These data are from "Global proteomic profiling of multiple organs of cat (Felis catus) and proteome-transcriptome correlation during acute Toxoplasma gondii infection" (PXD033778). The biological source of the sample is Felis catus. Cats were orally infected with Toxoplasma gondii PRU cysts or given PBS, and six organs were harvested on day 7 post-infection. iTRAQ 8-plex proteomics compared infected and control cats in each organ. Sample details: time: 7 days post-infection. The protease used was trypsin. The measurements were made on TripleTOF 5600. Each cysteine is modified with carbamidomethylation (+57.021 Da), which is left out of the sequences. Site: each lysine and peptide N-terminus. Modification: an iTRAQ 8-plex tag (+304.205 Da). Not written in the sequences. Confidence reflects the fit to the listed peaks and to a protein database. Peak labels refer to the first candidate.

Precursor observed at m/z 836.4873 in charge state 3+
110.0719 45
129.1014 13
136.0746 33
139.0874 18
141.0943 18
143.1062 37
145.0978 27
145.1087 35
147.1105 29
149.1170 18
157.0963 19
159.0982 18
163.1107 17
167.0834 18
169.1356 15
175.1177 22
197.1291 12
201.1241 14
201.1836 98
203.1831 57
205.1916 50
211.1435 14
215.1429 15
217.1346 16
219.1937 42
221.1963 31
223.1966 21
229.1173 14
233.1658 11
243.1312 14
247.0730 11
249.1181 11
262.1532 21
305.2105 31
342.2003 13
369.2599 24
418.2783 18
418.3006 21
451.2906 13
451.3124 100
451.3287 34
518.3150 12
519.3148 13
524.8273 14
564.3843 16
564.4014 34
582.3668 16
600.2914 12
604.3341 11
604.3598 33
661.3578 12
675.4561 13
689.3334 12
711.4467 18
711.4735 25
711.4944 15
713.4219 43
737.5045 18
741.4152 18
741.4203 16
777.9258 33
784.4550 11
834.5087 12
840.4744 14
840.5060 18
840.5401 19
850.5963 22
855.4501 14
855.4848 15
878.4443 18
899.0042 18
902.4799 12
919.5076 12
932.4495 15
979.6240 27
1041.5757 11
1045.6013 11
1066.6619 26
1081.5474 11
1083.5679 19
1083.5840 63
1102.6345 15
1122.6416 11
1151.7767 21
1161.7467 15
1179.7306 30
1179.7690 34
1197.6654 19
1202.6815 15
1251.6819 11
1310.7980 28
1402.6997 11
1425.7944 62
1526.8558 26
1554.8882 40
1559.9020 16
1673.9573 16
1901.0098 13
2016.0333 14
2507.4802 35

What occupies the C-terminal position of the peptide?
It is lysine (K).

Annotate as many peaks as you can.
mz,ion
451.3124,y1+
564.4014,y2+
711.4735,y3+
840.5060,y4+
1197.6654,y7+
737.5045,b1+
369.2599,b1++
850.5963,b2+
979.6240,b3+
1066.6619,b4+
1179.7690,b5+
1310.7980,b6+
713.4219,b7++
1554.8882,b8+
777.9258,b8++
899.0042,b10++
524.8273,b4-H2O++
1161.7467,b5-H2O+
305.2105,whole tag

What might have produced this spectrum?
KIESLMDEIEFLK - 99%

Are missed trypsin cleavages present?
Yes: after K1 (1 in all).

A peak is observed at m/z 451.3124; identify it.
The ion at m/z 451.3124 is y1+, corresponding to the last residue (K), charge 1+.